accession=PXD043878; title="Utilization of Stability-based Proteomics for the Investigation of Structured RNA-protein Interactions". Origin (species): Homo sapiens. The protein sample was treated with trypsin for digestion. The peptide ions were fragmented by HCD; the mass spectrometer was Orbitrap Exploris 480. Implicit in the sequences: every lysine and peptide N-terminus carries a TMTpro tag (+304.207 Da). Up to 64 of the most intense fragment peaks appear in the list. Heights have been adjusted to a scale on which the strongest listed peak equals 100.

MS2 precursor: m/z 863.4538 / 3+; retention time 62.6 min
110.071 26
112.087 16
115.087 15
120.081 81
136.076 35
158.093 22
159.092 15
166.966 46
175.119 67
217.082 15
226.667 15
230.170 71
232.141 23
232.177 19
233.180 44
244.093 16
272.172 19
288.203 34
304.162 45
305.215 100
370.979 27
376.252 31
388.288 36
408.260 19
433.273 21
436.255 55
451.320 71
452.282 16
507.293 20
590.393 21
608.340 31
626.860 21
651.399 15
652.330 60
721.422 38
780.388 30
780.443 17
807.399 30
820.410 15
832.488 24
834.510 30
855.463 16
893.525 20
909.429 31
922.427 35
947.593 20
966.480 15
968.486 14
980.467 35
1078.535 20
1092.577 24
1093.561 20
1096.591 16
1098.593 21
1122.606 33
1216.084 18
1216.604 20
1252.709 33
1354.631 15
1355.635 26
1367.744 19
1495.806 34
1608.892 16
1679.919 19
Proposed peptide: MTDQEAIQDLWQW[+31.9898]RK (confidence 0.45); or MTDQEAIQDLW[+31.9898]QWRK (confidence 0.45)
Positional isomers that this scan does not fully resolve.
Protein match: Nucleophosmin (NPM1, P06748) | Position in protein: 278-292 | Precursor neutral mass: 2587.340 Da
Assignments, taking the likeliest candidate:
112.09 → imm. R-NH3
159.09 → imm. W
305.22 → intact tag
408.26 → a1
436.26 → b1
451.32 → y1
590.39 → y2-NH3
626.86 → y6 2+
652.33 → b3
780.39 → b4
909.43 → b5
980.47 → b6
1093.56 → b7
1122.61 → y5-NH3
1252.71 → y6
1367.74 → y7
1495.81 → y8
1608.89 → y9
1679.92 → y10